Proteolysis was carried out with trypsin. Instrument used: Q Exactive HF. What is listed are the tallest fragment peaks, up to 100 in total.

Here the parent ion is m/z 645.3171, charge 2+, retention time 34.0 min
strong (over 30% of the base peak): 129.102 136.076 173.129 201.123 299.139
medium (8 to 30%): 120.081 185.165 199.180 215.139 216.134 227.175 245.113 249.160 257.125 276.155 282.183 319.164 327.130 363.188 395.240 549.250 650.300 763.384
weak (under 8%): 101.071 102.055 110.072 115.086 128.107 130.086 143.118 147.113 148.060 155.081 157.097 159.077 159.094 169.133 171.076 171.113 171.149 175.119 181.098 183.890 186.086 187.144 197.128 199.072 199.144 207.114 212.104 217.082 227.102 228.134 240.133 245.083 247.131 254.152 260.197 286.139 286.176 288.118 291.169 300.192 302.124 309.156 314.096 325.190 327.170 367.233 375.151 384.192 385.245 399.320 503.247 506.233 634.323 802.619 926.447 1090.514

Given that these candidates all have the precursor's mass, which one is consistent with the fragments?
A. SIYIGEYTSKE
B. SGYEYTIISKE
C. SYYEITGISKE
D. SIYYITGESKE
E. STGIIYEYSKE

D
Ion matches (b and y): 5 for A, 3 for B, 3 for C, 8 for D and 3 for E.

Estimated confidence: 99%
Annotated peaks: 148.060 [y1], 276.155 [y2], 363.188 [y3], 549.250 [y5], 650.300 [y6], 763.384 [y7], 926.447 [y8], 201.123 [b2], 173.129 [a2], 159.077 [internal TG], 187.144 [internal IT-CO], 197.128 [internal IT-H2O], 199.072 [internal ES-H2O], 215.139 [internal IT], 216.134 [internal SK], 217.082 [internal ES], 288.118 [internal TGE], 375.151 [internal TGES], 102.055 [immonium E], 136.076 [immonium Y]